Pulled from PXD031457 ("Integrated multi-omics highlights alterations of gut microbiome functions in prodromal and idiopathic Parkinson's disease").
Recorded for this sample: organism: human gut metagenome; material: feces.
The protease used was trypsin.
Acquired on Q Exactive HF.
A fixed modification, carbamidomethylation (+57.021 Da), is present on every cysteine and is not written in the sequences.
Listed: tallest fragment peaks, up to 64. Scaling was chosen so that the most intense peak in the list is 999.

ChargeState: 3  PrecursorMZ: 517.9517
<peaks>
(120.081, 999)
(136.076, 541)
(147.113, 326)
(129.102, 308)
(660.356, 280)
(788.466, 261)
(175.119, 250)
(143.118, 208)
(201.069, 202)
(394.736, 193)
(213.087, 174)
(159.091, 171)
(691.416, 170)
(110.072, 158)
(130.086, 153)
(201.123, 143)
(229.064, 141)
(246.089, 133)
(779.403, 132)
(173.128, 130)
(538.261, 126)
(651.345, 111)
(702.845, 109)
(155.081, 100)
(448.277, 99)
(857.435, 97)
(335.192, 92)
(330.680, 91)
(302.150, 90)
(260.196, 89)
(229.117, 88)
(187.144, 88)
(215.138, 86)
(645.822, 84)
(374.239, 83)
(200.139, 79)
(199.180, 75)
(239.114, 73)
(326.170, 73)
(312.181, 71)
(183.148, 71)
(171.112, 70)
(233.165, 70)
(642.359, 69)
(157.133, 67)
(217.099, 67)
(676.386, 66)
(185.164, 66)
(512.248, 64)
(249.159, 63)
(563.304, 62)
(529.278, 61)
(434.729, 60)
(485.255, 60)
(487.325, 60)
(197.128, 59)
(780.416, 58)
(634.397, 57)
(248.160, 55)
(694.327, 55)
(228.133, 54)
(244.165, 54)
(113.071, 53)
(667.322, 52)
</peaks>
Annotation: {"110.072": "imm. H", "129.102": "y1-H2O", "130.086": "y1-NH3", "143.118": "a2", "147.113": "y1", "171.112": "b2", "244.165": "a3", "248.160": "y2", "326.170": "internal-IPD", "330.680": "y6 2+", "335.192": "y3", "448.277": "y4", "538.261": "b5", "563.304": "y5", "651.345": "b6", "660.356": "y6", "779.403": "b7"}
Best candidate: GITHEIQIPDISTK
Estimated confidence: 0.99
Could also be: -
Calculated monoisotopic mass: 1550.8304 Da; Precursor error: +1.8 ppm; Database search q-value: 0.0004; Neutral mass: 1550.833 Da; Residues whose order the peaks leave open: G1-I2, T3-E5